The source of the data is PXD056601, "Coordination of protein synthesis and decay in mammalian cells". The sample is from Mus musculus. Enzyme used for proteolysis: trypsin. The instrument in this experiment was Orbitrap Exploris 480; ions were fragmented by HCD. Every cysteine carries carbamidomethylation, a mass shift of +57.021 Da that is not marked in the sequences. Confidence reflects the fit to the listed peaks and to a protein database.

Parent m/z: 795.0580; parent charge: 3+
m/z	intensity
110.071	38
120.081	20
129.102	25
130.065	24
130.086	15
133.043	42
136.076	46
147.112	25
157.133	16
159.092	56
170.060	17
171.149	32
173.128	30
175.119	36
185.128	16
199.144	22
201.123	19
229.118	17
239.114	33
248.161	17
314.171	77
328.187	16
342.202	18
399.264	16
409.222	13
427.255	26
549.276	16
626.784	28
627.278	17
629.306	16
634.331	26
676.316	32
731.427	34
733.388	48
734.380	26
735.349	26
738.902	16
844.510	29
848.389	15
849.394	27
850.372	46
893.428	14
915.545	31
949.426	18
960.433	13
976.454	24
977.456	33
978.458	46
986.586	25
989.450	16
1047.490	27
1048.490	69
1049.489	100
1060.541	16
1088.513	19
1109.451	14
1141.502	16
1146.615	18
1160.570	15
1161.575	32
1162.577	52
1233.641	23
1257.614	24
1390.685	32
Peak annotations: imm(H) 110.071, imm(C(cam)) 133.043, y1 175.119, b4 409.222, b6 634.331, y6 731.427, y7 844.510, b8 893.428, y8 915.545, y9 986.586, b19++ 1048.490, y10 1146.615, y11 1233.641
Candidate sequences: {"HLASPQVCEQSCAALCVLALR": "99%"}
Modified residues: only the fixed ones
Error: -3.6 ppm
Cleavages seen: 11 of 20
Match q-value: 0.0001
Protein match: Armadillo repeat-containing protein 6 (Armc6, Q8BNU0)
Taxon: Mus musculus
Stretches of unproven order: H1-S4, P5-Q6, V7-C8, E9-Q10, C16-A19
Probable second peptide in the scan: VVDLLAQDADIVCR (2+), giving b2 199.144, b3 314.171, b4 427.255, y7 848.389, y8 976.454, y9 1047.490, y10 1160.570